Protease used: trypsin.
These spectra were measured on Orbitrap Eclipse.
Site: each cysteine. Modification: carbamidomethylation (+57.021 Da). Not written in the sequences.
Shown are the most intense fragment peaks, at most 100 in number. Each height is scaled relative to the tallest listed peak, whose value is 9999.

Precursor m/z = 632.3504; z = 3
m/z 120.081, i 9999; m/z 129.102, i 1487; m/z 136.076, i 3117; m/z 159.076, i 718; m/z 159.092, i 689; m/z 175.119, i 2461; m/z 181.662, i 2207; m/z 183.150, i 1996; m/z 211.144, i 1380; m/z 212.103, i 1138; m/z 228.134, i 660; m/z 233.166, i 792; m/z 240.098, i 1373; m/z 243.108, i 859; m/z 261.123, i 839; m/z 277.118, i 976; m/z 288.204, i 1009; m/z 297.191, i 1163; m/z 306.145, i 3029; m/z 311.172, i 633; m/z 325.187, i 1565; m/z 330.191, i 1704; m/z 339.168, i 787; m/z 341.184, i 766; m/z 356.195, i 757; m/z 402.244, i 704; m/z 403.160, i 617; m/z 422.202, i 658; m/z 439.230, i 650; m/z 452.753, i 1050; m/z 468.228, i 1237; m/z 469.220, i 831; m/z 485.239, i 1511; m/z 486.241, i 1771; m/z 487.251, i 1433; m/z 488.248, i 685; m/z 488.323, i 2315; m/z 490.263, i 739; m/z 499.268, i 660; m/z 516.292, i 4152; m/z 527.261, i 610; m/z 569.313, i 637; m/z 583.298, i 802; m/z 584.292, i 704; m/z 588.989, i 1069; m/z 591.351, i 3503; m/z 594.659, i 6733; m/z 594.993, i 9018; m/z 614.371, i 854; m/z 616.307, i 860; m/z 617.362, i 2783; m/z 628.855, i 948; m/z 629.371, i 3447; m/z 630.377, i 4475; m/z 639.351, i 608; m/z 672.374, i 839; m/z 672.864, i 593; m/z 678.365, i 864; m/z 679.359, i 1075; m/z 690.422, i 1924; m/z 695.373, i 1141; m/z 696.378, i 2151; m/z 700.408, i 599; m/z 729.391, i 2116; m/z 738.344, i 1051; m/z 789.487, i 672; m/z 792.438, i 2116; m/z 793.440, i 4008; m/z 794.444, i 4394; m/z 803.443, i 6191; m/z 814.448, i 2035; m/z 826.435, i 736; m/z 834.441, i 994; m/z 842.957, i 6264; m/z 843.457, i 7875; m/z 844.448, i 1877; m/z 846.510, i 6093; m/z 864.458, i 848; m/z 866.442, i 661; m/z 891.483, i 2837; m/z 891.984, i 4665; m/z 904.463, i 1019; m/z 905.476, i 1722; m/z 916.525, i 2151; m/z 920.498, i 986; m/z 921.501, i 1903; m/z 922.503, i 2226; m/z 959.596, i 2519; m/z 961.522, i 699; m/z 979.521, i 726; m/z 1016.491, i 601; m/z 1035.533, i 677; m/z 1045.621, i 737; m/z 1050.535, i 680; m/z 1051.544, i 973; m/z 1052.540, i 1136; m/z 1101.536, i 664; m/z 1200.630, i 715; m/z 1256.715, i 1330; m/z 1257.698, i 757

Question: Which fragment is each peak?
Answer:
- y1 +R, 175.119
- y2 +L, 288.204
- y4 +SL, 488.323
- y5 +E, 617.362
- y6 +W, 803.443
- y7 +L, 916.525
- y10 +PDK, 1256.715
- y10^2+, 628.855
- y11^2+ +S, 672.374
- y12^2+ +N, 729.391
- y14^2+ +GI, 814.448
- y15^2+ +G, 842.957
- y16^2+ +P, 891.483
- y16^3+, 594.659
- b2 +LP, 211.144
- b4 +GG, 325.187
- b7 +INS, 639.351
- b10 +PDK, 979.521
- b10^2+, 490.263
- y15-17^2+, 834.441
- b10-18, 961.522
- a2, 183.150
- a4, 297.191
- int. PGG, 212.103
- int. GGI, 228.134
- int. PDK, 341.184
- int. WES, 403.160
- int. PGGIN, 439.230
- immonium W, 159.092
- y16^3+ M+1, 594.993
- y15^2+ M+1, 843.457
- y16^2+ M+1, 891.984

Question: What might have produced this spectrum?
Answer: LPGGINSPDKLWESLLR
Probability: 0.99
Likely co-fragmented peptide: QNLEPLFEQYINNLR [z=3] - b2 243.108, b3 356.195, y3 402.244, b4 485.239, y4 516.292, y5 629.371, b6 695.373, y6 792.438, y7 920.498